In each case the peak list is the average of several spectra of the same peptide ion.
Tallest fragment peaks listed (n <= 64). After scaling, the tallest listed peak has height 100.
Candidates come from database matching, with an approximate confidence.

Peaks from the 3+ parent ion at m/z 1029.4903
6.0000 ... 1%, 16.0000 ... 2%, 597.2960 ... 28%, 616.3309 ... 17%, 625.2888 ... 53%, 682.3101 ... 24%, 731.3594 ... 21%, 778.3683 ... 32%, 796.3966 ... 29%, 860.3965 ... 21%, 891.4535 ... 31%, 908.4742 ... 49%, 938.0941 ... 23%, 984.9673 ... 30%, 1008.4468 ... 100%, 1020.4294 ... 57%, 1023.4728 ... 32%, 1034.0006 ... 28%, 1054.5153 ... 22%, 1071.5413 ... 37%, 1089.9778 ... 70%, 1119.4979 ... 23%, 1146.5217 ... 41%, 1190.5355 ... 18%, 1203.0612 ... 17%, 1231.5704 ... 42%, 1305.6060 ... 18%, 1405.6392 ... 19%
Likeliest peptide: LYSNFGLLYPYGHEELAVC[Carbamidomethyl]EDVDQVR
Posterior probability: 0.90
Runners-up: nothing close
Modified residues: carbamidomethylation on C19
Elemental formula: C139H204N34O44S
Monoisotopic mass: 3085.4491 Da
Stretches of unproven order: L1-Y2, S3-F5, P10-L16, V22-R26
Matched peaks:
6.0000 ... 1% "?", 16.0000 ... 2% "?", 597.2960 ... 28% "a5", 616.3309 ... 17% "y5", 625.2888 ... 53% "b5", 682.3101 ... 24% "b6", 731.3594 ... 21% "y6", 778.3683 ... 32% "b7-17", 796.3966 ... 29% "?", 860.3965 ... 21% "y7", 891.4535 ... 31% "b8-17", 908.4742 ... 49% "b8", 938.0941 ... 23% "?", 984.9673 ... 30% "?", 1008.4468 ... 100% "y17^2", 1020.4294 ... 57% "y8", 1023.4728 ... 32% "precursor-18^3", 1034.0006 ... 28% "b18^2", 1054.5153 ... 22% "b9-17", 1071.5413 ... 37% "b9", 1089.9778 ... 70% "y18^2", 1119.4979 ... 23% "y9", 1146.5217 ... 41% "y19^2", 1190.5355 ... 18% "y10", 1203.0612 ... 17% "y20^2", 1231.5704 ... 42% "y21^2", 1305.6060 ... 18% "?", 1405.6392 ... 19% "y24^2"

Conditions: Taxonomy: Zea mays. Tandem mass spectra were obtained by CID.